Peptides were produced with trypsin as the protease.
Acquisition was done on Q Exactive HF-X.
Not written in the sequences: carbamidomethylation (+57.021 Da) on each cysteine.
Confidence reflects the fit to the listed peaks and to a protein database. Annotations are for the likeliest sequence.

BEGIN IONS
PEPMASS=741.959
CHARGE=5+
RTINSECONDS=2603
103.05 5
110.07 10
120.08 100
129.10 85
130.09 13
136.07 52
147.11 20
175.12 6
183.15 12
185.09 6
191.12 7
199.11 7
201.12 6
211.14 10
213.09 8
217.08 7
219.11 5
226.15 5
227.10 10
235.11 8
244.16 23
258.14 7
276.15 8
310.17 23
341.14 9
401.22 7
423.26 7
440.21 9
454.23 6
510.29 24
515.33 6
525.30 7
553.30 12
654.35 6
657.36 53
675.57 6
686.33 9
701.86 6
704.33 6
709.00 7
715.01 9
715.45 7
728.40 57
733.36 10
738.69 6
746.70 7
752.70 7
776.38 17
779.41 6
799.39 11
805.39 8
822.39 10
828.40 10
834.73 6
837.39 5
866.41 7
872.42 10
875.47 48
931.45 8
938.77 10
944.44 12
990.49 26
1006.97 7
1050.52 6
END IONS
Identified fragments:
| m/z | ion |
|---|---|
| 147.11 | y1 +K |
| 310.17 | y2 +Y |
| 423.26 | y3 +L |
| 510.29 | y4 +S |
| 657.36 | y5 +F |
| 728.40 | y6 +A |
| 875.47 | y7 +F |
| 990.49 | y8 +D |
| 211.14 | b2 +LP |
| 454.23 | b4 +EN |
| 553.30 | b5 +V |
| 654.35 | b6 +T |
| 701.86 | b12++ |
| 931.45 | b17++ |
| 715.01 | b20+++ +GHS |
| 752.70 | b21+++ +L |
| 776.38 | b22+++ +A |
| 805.39 | b23+++ +S |
| 872.42 | b25+++ +SN |
| 944.44 | b27+++ +TD |
| 129.10 | y1-H2O |
| 130.09 | y1-NH3 |
| 183.15 | a2 |
| 525.30 | a5 |
| 191.12 | int(FA-CO) |
| 199.11 | int(TP) |
| 201.12 | int(VT) |
| 217.08 | int(TD) |
| 219.11 | int(FA) |
| 227.10 | int(PE) |
| 235.11 | int(FS) |
| 341.14 | int(PEN) |
| 440.21 | int(PENV) |
| 110.07 | imm H |
| 120.08 | imm F |
| 136.07 | imm Y |
Top candidate: LPENVTPEEQHKGTSVDGHSLASSNTDFAFSLYK
Estimated probability: 99%
Alternatives: none in contention
Mods: none; Explained intensity: 77%; Measured neutral mass: 3704.759 Da